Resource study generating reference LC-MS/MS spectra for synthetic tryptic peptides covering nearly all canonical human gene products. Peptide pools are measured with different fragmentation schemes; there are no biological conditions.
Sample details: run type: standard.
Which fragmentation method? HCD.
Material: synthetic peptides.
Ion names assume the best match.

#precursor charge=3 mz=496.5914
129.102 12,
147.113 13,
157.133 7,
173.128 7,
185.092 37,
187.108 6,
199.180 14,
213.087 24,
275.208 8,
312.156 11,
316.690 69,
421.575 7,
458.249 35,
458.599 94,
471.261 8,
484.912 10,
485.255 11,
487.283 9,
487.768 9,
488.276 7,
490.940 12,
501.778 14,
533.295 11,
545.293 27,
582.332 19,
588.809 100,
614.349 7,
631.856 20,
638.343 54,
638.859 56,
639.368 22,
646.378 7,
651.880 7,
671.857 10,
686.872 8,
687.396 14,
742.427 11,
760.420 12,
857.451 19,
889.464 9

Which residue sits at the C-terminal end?
Lysine, written K.

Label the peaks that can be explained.
147.113 = y1 +K; 275.208 = y2 +K; 533.295 = y4 +EE; 646.378 = y5 +L; 760.420 = y6 +N; 889.464 = y7 +E; 501.778 = y8^2 +L; 545.293 = y9^2 +S; 588.809 = y10^2 +S; 638.343 = y11^2 +V; 686.872 = y12^2 +P; 458.249 = y12^3; 213.087 = b2 +DP; 312.156 = b3 +V; 129.102 = y1-H2O; 185.092 = a2; 187.108 = int. VS

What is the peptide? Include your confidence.
DPVSSLENLEEKK (almost certain, 99%)